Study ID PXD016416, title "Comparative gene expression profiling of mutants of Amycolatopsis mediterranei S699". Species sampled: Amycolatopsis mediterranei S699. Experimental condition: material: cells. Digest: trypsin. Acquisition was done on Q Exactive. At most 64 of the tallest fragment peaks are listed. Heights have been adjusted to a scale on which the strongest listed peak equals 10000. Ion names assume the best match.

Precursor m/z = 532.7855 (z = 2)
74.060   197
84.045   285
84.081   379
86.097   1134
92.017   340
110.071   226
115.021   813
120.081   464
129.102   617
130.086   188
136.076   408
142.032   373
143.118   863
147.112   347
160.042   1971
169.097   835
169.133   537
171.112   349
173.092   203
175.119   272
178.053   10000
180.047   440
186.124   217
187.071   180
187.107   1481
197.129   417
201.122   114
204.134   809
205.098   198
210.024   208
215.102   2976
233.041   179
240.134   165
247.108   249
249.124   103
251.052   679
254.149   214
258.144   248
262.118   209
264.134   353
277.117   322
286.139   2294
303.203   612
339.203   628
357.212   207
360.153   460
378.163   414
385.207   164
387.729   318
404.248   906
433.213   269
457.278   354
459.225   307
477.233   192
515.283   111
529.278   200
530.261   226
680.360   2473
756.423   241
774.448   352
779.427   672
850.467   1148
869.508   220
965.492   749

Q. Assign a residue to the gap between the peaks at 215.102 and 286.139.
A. With a residue mass of 71.037, alanine (A) matches the gap of 71.037.

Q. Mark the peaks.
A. 147.112 (y1) | 204.134 (y2) | 303.203 (y3) | 404.248 (y4) | 680.360 (y6) | 779.427 (y7) | 850.467 (y8) | 965.492 (y9) | 215.102 (b2) | 286.139 (b3) | 385.207 (b4) | 129.102 (y1-H2O) | 130.086 (y1-NH3) | 186.124 (y2-H2O) | 515.283 (y5-H2O) | 187.107 (a2) | 258.144 (a3) | 357.212 (a4) | 360.153 (int FET-H2O) | 378.163 (int FET) | 477.233 (int VFET) | 74.060 (imm. T) | 84.045 (imm. E-H2O) | 84.081 (imm. K-NH3) | 120.081 (imm. F)

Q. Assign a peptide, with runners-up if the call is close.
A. VDAVFETVGK (high, 99%)

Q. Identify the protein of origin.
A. NADPH:quinone reductase and related Zn-dependent oxidoreductase (RAM_34220, A0A9R0P2X9), residues 215 to 224.